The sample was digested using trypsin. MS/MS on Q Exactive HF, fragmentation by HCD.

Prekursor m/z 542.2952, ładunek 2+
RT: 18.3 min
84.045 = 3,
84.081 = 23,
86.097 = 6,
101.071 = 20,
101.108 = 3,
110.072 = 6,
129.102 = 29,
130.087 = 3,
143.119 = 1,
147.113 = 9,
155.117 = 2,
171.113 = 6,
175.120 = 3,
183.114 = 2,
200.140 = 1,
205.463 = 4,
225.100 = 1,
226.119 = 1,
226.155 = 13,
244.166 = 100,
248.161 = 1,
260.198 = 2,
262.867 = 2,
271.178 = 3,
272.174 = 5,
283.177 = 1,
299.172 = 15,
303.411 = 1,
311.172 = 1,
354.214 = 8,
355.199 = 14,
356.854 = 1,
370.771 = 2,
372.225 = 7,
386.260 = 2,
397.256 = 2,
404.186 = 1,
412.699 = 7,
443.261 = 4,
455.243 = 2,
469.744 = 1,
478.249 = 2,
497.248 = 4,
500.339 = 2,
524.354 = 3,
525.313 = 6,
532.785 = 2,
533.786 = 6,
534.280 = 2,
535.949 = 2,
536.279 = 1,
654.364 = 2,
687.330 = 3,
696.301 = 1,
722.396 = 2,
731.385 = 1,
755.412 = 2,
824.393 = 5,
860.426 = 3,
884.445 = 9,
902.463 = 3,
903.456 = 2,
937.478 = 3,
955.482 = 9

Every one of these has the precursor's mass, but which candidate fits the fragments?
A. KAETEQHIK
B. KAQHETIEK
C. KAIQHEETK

A fits best. Ion types: b and y; matched: 14 for A, 6 for B and 7 for C.

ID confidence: confident
Fragment matches:
* 84.045 = immonium E-H2O
* 84.081 = immonium K-NH3
* 86.097 = immonium L/I
* 101.071 = immonium Q
* 101.108 = a1+
* 110.072 = immonium H
* 129.102 = y1-H2O+
* 130.087 = y1-NH3+
* 147.113 = y1+
* 183.114 = b2-NH3+
* 200.140 = b2+
* 260.198 = y2+
* 311.172 = b3-H2O+
* 397.256 = y3+
* 404.186 = b7-NH3++
* 412.699 = b7++
* 478.249 = y8++
* 525.313 = y4+
* 533.786 = precursor-NH3++
* 654.364 = y5+
* 687.330 = b6+
* 755.412 = y6+
* 824.393 = b7+
* 884.445 = y7+
* 937.478 = b8+
* 955.482 = y8+